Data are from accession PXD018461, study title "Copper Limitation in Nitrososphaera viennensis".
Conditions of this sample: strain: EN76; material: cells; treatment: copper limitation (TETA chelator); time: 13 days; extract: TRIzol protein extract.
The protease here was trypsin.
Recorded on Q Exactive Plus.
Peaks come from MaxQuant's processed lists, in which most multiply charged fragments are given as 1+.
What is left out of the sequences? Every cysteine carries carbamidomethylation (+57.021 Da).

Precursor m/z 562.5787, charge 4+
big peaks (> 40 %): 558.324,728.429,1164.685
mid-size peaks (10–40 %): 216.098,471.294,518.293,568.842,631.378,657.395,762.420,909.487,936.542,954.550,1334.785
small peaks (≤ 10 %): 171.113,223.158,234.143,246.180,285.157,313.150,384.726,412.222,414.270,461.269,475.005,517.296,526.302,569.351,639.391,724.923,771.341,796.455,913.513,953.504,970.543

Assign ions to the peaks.
171.113 [VA internal]; 246.180 [y2]; 285.157 [IGN internal]; 313.150 [SGPA internal]; 384.726 [b7++]; 414.270 [y4]; 471.294 [y5]; 517.296 [b10-H2O++]; 526.302 [b10++]; 558.324 [y6]; 639.391 [b12++]; 657.395 [y7]; 724.923 [b14++]; 728.429 [y8]; 913.513 [y10]; 936.542 [b9-H2O]; 953.504 [y11-NH3]; 954.550 [b9]; 970.543 [y11]; 1164.685 [b11]; 1334.785 [b13]

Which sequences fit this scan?
RRADVVAVSPIIGNAAVSGPAVK
Posterior probability: 99%
Other possibilities: none

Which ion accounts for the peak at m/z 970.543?
m/z 970.543 is assigned as y11, that is, the last 11 residues (GNAAVSGPAVK), charge 1+.

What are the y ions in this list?
y2, y4, y5, y6, y7, y8, y10 and y11.